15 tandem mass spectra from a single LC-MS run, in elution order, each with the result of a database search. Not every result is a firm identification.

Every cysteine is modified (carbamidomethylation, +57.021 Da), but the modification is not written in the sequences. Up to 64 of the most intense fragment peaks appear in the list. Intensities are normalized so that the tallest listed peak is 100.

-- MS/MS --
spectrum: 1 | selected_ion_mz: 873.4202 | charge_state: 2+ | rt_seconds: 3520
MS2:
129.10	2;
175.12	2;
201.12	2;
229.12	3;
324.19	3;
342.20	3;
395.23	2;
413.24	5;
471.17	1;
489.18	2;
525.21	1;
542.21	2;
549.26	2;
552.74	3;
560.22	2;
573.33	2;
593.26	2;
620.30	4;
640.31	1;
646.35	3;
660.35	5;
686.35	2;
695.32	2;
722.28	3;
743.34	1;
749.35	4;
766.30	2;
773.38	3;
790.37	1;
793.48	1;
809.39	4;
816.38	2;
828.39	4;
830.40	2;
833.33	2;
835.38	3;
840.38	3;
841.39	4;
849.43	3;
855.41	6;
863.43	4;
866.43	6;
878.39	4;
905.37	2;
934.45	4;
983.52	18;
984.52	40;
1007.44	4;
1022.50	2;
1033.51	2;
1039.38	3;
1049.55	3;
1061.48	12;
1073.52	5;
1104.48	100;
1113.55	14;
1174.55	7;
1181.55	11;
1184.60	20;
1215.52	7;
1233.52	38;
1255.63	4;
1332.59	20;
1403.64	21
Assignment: EVIAVEPEEEAGTESR as its M+1 isotope (prob. 99%)
Chemical formula: C72H117N19O31
Intensity explained: 49%
Protein match: Putative nucleoporin FG repeat region protein (BN1205_098490, A0A125YJZ0)
Peak identities:
- y1, 175.12
- a2, 201.12
- b2, 229.12
- b3-H2O, 324.19
- b3, 342.20
- b4-H2O, 395.23
- b4, 413.24
- y5, 549.26
- y10 2+, 552.74
- y6, 620.30
- y7, 749.35
- y8, 878.39
- y10, 1104.48
- y11-H2O, 1215.52
- y11, 1233.52
- y12, 1332.59
- y13, 1403.64

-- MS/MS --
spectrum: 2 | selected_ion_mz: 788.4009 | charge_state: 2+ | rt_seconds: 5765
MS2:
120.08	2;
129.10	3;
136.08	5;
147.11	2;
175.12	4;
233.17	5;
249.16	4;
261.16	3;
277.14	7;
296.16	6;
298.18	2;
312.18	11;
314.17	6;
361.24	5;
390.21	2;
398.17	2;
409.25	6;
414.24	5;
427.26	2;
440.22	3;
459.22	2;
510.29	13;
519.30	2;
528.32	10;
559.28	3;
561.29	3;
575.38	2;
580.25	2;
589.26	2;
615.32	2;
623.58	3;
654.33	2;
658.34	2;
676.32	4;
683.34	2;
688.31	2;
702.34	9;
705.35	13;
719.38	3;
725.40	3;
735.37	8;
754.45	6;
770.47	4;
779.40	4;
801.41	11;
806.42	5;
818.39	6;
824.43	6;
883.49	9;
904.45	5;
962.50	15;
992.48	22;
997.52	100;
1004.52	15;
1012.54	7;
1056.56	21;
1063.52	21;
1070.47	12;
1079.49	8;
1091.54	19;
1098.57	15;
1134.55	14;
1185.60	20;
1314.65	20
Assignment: IFESTPVVQFDHR as its M+1 isotope (prob. 99%)
Chemical formula: C72H107N19O21
Intensity explained: 38%
Peak identities:
- immonium F, 120.08
- y1, 175.12
- a2, 233.17
- b2, 261.16
- int. TPV, 298.18
- y2, 312.18
- b3, 390.21
- b4-H2O, 459.22
- y5, 702.34
- y6, 801.41
- y8, 997.52
- y9, 1098.57
- y10, 1185.60
- y11, 1314.65

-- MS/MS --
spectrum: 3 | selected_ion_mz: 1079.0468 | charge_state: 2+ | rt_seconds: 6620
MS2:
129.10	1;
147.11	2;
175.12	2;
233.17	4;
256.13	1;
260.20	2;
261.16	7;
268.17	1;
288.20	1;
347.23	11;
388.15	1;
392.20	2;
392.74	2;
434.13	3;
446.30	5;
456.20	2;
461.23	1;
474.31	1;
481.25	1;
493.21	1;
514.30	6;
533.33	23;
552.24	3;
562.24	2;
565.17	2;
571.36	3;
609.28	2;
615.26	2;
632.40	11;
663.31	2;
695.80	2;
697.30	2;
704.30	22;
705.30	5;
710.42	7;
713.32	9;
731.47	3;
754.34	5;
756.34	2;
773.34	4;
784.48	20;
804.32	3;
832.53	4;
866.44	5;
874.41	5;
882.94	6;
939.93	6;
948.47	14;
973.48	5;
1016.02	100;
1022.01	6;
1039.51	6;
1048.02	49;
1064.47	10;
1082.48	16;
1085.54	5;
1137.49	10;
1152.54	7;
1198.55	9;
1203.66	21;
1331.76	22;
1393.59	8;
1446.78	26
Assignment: IFMCSADKENQTVVSVSLK as its M+1 isotope (prob. 99%)
Chemical formula: C92H154N24O31S2
Intensity explained: 45%
Peak identities:
- y1-H2O, 129.10
- y1, 147.11
- a2, 233.17
- y2, 260.20
- b2, 261.16
- y3, 347.23
- b3, 392.20
- int. CSAD, 434.13
- y4, 446.30
- y5, 533.33
- b4, 552.24
- y6, 632.40
- b12-H2O 2+, 704.30
- b12 2+, 713.32
- y7, 731.47
- b13-NH3 2+, 754.34
- y8, 832.53
- y16 2+, 882.94
- b17-H2O 2+, 939.93
- y17 2+, 948.47
- y18 2+, 1022.01
- b9-H2O, 1064.47
- b9, 1082.48
- y11, 1203.66
- y12, 1331.76
- y13, 1446.78

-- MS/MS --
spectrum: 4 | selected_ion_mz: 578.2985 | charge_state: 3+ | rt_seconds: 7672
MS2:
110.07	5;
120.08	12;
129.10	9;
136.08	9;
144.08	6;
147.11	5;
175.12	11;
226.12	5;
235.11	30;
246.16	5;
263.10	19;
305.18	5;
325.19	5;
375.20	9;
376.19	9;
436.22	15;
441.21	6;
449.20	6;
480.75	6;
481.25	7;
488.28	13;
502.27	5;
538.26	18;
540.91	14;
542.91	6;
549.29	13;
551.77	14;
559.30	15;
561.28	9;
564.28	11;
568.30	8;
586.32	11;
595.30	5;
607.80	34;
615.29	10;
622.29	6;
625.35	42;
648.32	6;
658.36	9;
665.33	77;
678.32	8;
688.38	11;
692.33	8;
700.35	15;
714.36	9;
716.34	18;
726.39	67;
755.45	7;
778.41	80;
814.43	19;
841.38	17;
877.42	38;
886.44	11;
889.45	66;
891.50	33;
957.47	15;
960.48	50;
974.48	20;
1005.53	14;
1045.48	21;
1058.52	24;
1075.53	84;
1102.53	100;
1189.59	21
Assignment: EALQTLDAYTHLEAR as its M+2 isotope (prob. 99%)
Chemical formula: C75H119N21O26
Intensity explained: 33%
Protein match: AMP deaminase (BN1205_062920, V4ZET5)
Peak identities:
- immonium H, 110.07
- immonium Y, 136.08
- y1, 175.12
- y2, 246.16
- y3, 375.20
- y7-H2O 2+, 436.22
- y8 2+, 480.75
- y8 2+ 13C, 481.25
- y4, 488.28
- y9 2+, 538.26
- y5, 625.35
- y12-H2O 2+, 700.35
- y6, 726.39
- y7, 889.45
- y8, 960.48
- y9, 1075.53

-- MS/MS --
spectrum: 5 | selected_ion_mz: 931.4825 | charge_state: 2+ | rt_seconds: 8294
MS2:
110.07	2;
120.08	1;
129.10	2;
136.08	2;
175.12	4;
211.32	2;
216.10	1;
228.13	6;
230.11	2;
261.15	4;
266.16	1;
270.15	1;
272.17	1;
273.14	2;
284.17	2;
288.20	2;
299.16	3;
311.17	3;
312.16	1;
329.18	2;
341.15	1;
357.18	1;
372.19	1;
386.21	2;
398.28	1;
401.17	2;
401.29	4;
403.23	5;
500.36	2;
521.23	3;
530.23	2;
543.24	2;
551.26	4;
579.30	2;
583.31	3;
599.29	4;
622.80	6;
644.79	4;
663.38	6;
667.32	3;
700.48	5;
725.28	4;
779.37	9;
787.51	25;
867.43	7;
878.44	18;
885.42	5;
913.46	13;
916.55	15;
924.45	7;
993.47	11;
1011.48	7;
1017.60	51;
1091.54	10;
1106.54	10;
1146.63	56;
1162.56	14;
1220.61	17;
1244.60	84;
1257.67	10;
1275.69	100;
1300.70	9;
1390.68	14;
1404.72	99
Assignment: LNTQEEETESSLVLLR as its M+1 isotope (prob. 98%)
Chemical formula: C78H133N21O31
Intensity explained: 55%
Peak identities:
- y1, 175.12
- int. NT, 216.10
- b2, 228.13
- int. TQ, 230.11
- y2, 288.20
- b3-H2O, 311.17
- b3-NH3, 312.16
- b3, 329.18
- y3, 401.29
- y4, 500.36
- y6, 700.48
- y7, 787.51
- y8, 916.55
- y9, 1017.60
- y10, 1146.63
- y11-H2O, 1257.67
- y11, 1275.69
- y12, 1404.72

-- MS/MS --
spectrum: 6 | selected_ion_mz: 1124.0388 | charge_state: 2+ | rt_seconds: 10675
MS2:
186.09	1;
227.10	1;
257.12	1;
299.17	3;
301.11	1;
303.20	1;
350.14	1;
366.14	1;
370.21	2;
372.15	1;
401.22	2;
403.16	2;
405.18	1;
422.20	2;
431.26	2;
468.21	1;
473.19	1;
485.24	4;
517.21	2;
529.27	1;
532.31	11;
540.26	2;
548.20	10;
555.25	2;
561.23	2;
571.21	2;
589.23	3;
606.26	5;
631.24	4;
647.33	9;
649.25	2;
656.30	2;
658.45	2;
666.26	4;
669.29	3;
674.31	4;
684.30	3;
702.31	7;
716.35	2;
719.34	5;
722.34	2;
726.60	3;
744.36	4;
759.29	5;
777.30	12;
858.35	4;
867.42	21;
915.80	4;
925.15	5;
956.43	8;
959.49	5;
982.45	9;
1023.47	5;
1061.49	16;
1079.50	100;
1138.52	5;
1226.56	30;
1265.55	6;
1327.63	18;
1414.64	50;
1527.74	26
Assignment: LANADSFISTFPDGYDTQVGK as its M+1 isotope (prob. 99%)
Chemical formula: C100H148N24O35
Intensity explained: 74%
Protein match: ABC transporter transmembrane region domain-containing protein (BN1205_092500, A0A0F7UZ95)
Peak identities:
- int. AN, 186.09
- int. ANA, 257.12
- b3, 299.17
- int. NAD, 301.11
- y3, 303.20
- int. DSF, 350.14
- b4, 370.21
- int. ANAD, 372.15
- y4, 431.26
- b5-NH3, 468.21
- b5, 485.24
- y5, 532.31
- y10 2+, 540.26
- int. PDGYD, 548.20
- b6-NH3, 555.25
- y6, 647.33
- int. PDGYDT, 649.25
- b7-NH3, 702.31
- b7, 719.34
- y8, 867.42
- y9, 982.45
- y10-H2O, 1061.49
- y10, 1079.50
- y11, 1226.56
- y12, 1327.63
- y13, 1414.64
- y14, 1527.74

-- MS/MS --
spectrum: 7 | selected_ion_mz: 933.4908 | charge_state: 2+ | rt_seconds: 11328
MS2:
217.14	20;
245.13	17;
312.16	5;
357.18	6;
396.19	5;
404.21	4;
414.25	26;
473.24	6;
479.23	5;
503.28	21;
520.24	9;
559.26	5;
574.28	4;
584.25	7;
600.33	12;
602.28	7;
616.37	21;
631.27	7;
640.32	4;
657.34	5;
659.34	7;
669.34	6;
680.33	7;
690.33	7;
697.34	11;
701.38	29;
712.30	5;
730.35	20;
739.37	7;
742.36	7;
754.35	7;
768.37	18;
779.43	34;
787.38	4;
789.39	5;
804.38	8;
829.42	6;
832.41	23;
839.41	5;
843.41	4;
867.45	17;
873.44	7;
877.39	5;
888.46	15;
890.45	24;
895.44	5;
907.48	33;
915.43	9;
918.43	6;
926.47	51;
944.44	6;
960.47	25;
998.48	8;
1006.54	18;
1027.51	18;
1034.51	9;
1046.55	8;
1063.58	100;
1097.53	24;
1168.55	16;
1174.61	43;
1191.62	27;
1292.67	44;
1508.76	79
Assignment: MLIDTTQGVQYLNEIK (prob. 99%)
Chemical formula: C82H136N20O27S
Precursor mass error: +3.5 ppm
Intensity explained: 51%
Protein match: Elongation factor 2, putative (BN1205_043820, B6KID3)
Peak identities:
- a2, 217.14
- b2, 245.13
- int. LNE, 357.18
- b4, 473.24
- y4, 503.28
- b5, 574.28
- y5, 616.37
- b6-H2O, 657.34
- y6, 779.43
- b8-NH3, 843.41
- y7-NH3, 890.45
- y7, 907.48
- y8, 1006.54
- y9-NH3, 1046.55
- y9, 1063.58
- y10-NH3, 1174.61
- y10, 1191.62
- y11, 1292.67
- y13, 1508.76

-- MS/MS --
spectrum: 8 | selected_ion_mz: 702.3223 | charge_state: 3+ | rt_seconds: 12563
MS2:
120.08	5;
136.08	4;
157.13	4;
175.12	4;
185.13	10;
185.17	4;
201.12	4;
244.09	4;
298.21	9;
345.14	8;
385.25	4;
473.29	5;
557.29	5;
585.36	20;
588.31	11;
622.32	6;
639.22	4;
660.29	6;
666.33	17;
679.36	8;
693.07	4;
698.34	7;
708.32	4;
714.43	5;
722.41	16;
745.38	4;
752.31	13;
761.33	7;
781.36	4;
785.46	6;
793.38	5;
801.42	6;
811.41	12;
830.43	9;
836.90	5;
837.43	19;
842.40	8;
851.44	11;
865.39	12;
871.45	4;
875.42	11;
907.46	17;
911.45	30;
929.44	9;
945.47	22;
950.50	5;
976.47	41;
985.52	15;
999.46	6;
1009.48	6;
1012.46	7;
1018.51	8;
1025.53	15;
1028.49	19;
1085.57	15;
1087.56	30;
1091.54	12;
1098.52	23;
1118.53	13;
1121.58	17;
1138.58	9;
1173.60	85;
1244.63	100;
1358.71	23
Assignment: DHEPCIIFM(+15.99)DEIDAIGGR as its M+1 isotope (prob. 90%)
Chemical formula: C89H138N24O31S2
Intensity explained: 11%
Protein match: 26S proteasome regulatory ATPase subunit,putative (BN1205_068990, B9PN40)
Peak identities:
- immonium F, 120.08
- y1, 175.12
- y5, 473.29
- y6, 588.31
- b5, 639.22
- b6, 752.31
- y8, 830.43
- b7, 865.39
- y9, 945.47
- b8, 1012.46

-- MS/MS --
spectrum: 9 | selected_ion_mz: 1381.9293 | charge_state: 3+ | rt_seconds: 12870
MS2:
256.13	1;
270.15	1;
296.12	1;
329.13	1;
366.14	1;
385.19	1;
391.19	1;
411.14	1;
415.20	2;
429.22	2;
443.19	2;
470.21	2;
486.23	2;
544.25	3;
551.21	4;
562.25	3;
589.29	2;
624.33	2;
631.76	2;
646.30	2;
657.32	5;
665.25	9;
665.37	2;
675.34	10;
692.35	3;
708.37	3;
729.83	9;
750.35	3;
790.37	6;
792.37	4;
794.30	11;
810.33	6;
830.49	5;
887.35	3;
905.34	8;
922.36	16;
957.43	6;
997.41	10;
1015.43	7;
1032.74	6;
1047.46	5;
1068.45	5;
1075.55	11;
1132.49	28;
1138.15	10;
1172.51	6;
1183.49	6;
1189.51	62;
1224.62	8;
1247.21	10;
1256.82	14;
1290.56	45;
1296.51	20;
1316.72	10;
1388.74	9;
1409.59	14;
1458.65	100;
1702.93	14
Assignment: DPTFTLDCSSDGIMQPASFTTSYCPATGPLQENCDEK as its M+3 isotope (prob. 90%)
Chemical formula: C173H262N44O66S4
Intensity explained: 67%
Peak identities:
- int. PAS, 256.13
- int. PAT, 270.15
- b3-H2O, 296.12
- int. CPA, 329.13
- y3, 391.19
- int. SYC, 411.14
- b4-H2O, 443.19
- b5-H2O, 544.25
- y4, 551.21
- b5, 562.25
- b6-H2O, 657.32
- y5, 665.25
- b6, 675.34
- y13 2+, 729.83
- b7, 790.37
- y6, 794.30
- y7-NH3, 905.34
- y7, 922.36
- y9, 1132.49
- y10-NH3, 1172.51
- y10, 1189.51
- y11, 1290.56
- b12, 1296.51
- b13, 1409.59
- y13, 1458.65

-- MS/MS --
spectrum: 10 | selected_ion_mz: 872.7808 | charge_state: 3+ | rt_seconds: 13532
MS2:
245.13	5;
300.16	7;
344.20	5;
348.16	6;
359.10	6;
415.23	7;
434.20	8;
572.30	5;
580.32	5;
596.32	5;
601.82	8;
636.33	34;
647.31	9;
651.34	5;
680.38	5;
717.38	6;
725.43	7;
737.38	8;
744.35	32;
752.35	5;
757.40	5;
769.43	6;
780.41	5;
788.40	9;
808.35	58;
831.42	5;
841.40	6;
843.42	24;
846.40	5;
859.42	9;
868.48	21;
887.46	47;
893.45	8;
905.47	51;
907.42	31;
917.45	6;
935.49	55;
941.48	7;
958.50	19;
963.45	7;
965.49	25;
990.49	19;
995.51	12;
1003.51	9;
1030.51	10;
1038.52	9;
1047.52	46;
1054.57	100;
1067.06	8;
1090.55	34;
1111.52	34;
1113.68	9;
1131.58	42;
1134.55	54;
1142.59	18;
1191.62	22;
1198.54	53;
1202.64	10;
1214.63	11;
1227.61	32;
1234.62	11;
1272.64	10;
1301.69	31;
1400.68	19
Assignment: AVEFAEVPMLSLTHGQPATPSTFGK as its M+1 isotope (prob. 90%)
Chemical formula: C118H183N29O36S
Intensity explained: 29%
Protein match: Adenylosuccinate lyase (BN1205_049720, A0A125YJ65)
Peak identities:
- b3, 300.16
- int. EFA, 348.16
- y6, 636.33
- b6, 647.31
- y7, 737.38
- b8, 843.42
- y9-H2O, 887.46
- y9, 905.47
- y18 2+, 935.49
- b19 2+, 990.49
- b20-NH3 2+, 1030.51
- y11, 1090.55
- y12, 1227.61
- y24 2+, 1272.64

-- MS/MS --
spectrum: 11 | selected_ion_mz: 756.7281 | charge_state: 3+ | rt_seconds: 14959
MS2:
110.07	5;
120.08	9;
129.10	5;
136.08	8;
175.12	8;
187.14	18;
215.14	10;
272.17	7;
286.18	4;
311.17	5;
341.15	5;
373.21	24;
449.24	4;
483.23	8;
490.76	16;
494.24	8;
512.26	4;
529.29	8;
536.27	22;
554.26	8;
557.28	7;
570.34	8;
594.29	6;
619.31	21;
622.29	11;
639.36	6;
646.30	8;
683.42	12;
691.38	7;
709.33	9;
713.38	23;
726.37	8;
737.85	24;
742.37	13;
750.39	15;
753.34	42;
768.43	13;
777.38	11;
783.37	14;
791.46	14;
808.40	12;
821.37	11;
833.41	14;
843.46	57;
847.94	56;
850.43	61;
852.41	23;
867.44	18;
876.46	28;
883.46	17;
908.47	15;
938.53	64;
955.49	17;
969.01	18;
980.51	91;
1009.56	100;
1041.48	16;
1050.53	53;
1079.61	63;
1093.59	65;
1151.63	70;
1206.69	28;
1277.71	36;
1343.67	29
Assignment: QTVGNACGTVALLHCLANLPR as its M+3 isotope (prob. 98%)
Chemical formula: C95H161N31O29S2
Intensity explained: 34%
Protein match: ubiquitinyl hydrolase 1 (BN1205_049450, B9Q0S6)
Peak identities:
- immonium H, 110.07
- y1, 175.12
- y2, 272.17
- b3-H2O, 311.17
- b5-NH3, 483.23
- y8 2+, 490.76
- b6-NH3, 554.26
- y5, 570.34
- y11 2+, 639.36
- y6, 683.42
- b15-NH3 2+, 783.37
- y7, 843.46
- y15 2+, 847.94
- y16 2+, 883.46
- y18 2+, 969.01
- y8, 980.51
- b11-H2O, 1041.48
- y9, 1093.59
- y10, 1206.69
- y11, 1277.71

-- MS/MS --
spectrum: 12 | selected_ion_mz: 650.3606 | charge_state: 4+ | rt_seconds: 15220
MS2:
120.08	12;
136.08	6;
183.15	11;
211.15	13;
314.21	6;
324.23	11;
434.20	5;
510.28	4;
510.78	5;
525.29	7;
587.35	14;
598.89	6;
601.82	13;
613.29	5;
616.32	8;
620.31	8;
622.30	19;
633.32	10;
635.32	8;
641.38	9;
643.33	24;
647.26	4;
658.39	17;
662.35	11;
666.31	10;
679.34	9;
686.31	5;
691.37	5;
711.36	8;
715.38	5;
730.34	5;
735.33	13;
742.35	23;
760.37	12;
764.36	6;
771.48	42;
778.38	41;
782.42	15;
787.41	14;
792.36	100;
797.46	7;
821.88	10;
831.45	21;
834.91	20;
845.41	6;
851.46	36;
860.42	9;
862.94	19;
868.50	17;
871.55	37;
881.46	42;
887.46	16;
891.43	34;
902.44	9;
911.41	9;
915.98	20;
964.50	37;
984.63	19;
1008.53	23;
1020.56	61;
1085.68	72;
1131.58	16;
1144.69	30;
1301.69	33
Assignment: PLLLFSPEFGSEHGPAQPHLALIK (prob. 70%)
Peak identities:
- immonium F, 120.08
- a2, 183.15
- b2, 211.15
- b3, 324.23
- y12 2+, 641.38
- y16 2+, 851.46
- y17 2+, 915.98
- y18 2+, 964.50
- y11, 1144.69

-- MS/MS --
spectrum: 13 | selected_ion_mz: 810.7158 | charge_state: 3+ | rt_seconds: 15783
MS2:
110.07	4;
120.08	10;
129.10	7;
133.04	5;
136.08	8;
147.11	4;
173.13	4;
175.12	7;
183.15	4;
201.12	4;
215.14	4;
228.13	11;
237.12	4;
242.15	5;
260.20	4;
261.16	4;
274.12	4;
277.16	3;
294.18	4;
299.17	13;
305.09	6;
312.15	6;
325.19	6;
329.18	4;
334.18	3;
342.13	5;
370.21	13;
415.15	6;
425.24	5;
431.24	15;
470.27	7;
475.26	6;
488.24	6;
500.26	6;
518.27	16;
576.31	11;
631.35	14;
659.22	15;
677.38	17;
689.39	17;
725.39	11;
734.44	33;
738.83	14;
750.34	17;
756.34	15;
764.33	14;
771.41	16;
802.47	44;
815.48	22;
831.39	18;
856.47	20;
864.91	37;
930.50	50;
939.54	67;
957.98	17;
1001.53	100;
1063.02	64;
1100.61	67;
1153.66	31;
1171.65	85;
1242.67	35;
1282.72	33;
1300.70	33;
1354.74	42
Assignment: SGCPDSDEDIAETLHLINSISR as its M+1 isotope (prob. 90%)
Chemical formula: C99H161N29O40S
Intensity explained: 27%
Protein match: Uncharacterized protein (BN1205_098830, A0A125YM39)
Peak identities:
- immonium H, 110.07
- immonium C(cam), 133.04
- y1, 175.12
- b3, 305.09
- int. PDSD, 415.15
- y8 2+, 470.27
- y5, 576.31
- y12 2+, 677.38
- y6, 689.39
- y7, 802.47
- y8, 939.54
- y19 2+, 1063.02
- y10, 1153.66
- y11, 1282.72

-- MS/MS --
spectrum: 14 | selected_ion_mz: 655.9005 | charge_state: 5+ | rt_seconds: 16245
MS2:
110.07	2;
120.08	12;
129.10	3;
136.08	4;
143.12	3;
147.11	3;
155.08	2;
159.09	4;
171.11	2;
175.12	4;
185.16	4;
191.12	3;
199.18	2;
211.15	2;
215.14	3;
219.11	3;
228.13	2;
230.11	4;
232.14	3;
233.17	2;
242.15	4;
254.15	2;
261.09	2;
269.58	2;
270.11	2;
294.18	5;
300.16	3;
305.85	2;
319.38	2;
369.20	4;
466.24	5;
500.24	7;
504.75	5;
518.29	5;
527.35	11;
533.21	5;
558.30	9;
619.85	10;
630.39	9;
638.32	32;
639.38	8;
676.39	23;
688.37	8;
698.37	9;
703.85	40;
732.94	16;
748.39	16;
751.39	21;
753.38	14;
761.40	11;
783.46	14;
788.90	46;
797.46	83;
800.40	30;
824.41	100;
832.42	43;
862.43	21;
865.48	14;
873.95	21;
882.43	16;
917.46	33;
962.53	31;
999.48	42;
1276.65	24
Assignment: TQM(+15.99)AMMEMGTEAEAVAAVMYLHNHELHGR as its M+1 isotope (prob. 35%); or TQMAMM(+15.99)EMGTEAEAVAAVMYLHNHELHGR as its M+1 isotope (prob. 20%); or TQMAM(+15.99)MEMGTEAEAVAAVMYLHNHELHGR as its M+1 isotope (prob. 20%); or TQMAMMEM(+15.99)GTEAEAVAAVMYLHNHELHGR as its M+1 isotope (prob. 15%)
Protein match: Polypyrimidine track-binding protein, putative (BN1205_084070, B9PTG9)
Peak identities, assuming the first:
- immonium H, 110.07
- immonium Y, 136.08
- int. AV-CO, 143.12
- int. AV, 171.11
- y1, 175.12
- b2, 230.11
- y2, 232.14
- int. AVA, 242.15
- int. ME, 261.09
- int. EAV, 300.16
- y3, 369.20
- y10 2+, 638.32
- y6, 748.39
- y12 2+, 753.38
- y13 2+, 788.90
- y14 2+, 824.41
- y7, 862.43
- y15 2+, 873.95
- y8, 999.48

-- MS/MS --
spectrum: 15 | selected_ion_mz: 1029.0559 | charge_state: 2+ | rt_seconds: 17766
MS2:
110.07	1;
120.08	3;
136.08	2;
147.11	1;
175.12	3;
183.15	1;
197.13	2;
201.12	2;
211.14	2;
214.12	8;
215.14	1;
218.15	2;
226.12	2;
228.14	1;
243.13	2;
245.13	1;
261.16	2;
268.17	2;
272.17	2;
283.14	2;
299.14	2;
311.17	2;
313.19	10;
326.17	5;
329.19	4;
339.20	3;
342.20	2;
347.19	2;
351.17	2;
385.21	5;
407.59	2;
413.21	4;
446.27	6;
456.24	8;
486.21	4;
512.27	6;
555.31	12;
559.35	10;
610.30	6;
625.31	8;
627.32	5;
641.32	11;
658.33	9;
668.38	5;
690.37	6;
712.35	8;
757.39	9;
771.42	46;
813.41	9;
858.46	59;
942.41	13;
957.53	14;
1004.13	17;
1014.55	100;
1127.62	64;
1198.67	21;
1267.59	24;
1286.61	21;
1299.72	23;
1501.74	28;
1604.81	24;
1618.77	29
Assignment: VNVIEMATALGVSPDIVEAK as its M+1 isotope (prob. 99%)
Chemical formula: C90H154N22O30S
Intensity explained: 52%
Protein match: E3 UFM1-protein ligase 1 homolog, related (BN1205_053080, V4ZCB3)
Peak identities:
- y1, 147.11
- y2-NH3, 201.12
- b2, 214.12
- int. IE-CO, 215.14
- y2, 218.15
- int. IE, 243.13
- b3, 313.19
- int. PDI, 326.17
- y3-H2O, 329.19
- int. VIE, 342.20
- y3, 347.19
- int. SPDI, 413.21
- y4, 446.27
- int. NVIE, 456.24
- b5, 555.31
- y5, 559.35
- b7, 757.39
- y7, 771.42
- y9, 957.53
- y10, 1014.55
- y11, 1127.62
- b12, 1198.67
- y13, 1299.72

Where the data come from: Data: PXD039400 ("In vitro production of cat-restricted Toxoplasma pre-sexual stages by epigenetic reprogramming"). The study covers Homo sapiens and Toxoplasma gondii RH. Experimental condition: strain: RH AP2XII-1 mAID / AP2XI-2 mAID; material: infected human foreskin fibroblast cells; genotype: AP2XII-1 and AP2XI-2 conditional double knockdown (auxin-inducible degron); treatment: indole-3-acetic acid (AP2 depletion); time: 48 h; medium: DMEM with 10% fetal bovine serum. The protease here was trypsin. Instrument used: Q Exactive HF.